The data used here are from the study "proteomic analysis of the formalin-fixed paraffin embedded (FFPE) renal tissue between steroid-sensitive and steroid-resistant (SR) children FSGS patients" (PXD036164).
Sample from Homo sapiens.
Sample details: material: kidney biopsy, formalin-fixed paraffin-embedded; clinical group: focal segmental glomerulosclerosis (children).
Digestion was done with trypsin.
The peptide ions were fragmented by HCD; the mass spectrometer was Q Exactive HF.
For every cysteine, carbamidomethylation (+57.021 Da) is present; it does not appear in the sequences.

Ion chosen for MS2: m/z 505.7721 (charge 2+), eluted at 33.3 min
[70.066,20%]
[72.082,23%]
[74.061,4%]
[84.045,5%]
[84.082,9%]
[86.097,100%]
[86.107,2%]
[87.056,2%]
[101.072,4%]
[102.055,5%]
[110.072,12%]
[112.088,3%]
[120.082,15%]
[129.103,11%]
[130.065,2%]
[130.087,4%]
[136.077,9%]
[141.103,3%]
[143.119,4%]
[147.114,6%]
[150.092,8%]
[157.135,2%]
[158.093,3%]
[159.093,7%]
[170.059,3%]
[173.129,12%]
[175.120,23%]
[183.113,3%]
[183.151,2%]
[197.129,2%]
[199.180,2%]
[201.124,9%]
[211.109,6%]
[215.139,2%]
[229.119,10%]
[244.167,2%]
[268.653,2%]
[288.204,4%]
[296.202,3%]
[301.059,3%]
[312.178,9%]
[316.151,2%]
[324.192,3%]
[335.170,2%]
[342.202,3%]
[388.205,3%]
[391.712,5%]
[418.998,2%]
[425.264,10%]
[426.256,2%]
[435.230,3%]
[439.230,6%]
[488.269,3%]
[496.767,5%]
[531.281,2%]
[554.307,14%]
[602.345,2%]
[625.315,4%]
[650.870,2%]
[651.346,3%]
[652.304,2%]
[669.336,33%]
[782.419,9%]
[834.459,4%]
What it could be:
1. [+27.9949]-LSLDELHR (0.90)
Modifications: formylation on the N-terminus | Molecular formula: C43H71N13O15 | Calculated monoisotopic mass: 1009.5193 Da | Matched intensity: 57% | Protein match: Sodium/potassium-transporting ATPase subunit alpha-1 (ATP1A1, P05023) | Residues: 46-53
Peaks accounted for: imm. E-H2O = 84.05, imm. L/I = 86.10, imm. E = 102.06, imm. H = 110.07, imm. R-NH3 = 112.09, y1-NH3 = 158.09, y1 = 175.12, a2 = 201.12, b2-H2O = 211.11, b2 = 229.12, y4-H2O++ = 268.65, y2 = 312.18, SLD internal = 316.15, b3-H2O = 324.19, y5++ = 335.17, b3 = 342.20, y6++ = 391.71, y3 = 425.26, y7++ = 435.23, precursor-H2O++ = 496.77, y4 = 554.31, y5-NH3 = 652.30, y5 = 669.34, y6 = 782.42